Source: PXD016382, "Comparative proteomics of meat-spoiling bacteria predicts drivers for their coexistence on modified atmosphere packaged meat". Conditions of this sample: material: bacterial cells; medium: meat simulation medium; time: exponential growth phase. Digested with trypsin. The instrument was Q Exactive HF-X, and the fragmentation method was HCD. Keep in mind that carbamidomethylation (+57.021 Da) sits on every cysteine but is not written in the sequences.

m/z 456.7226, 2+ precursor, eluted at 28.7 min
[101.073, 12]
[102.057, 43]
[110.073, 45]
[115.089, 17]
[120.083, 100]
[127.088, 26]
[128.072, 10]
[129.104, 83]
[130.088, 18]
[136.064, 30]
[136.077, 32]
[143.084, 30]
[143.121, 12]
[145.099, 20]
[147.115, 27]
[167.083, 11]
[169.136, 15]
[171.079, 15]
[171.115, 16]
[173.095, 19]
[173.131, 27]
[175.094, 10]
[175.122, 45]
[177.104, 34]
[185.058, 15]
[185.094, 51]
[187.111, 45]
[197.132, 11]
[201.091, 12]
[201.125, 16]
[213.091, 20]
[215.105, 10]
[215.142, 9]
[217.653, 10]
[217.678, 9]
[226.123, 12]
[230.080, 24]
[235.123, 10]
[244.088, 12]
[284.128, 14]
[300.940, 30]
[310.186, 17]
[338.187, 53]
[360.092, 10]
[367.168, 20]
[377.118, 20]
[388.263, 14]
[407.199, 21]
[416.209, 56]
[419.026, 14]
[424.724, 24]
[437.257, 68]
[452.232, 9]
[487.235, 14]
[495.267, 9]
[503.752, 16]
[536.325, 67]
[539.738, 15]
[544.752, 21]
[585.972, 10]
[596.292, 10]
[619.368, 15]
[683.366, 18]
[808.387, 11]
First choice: DNM[+15.9949]VVYR [99%]
Molecular formula: C38H61N11O13S; Mass error: +14.8 ppm; Explained intensity: 24%; Bonds covered: 5 of 6; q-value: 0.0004; Measured neutral mass: 911.431 Da
Labelled peaks: {"136.077": "Imm-Y", "175.122": "y1", "230.080": "b2", "338.187": "y2", "360.092": "b3-NH3", "377.118": "b3", "424.724": "parent-CH4SO^2", "437.257": "y3", "536.325": "y4", "619.368": "y5-CH4SO", "683.366": "y5"}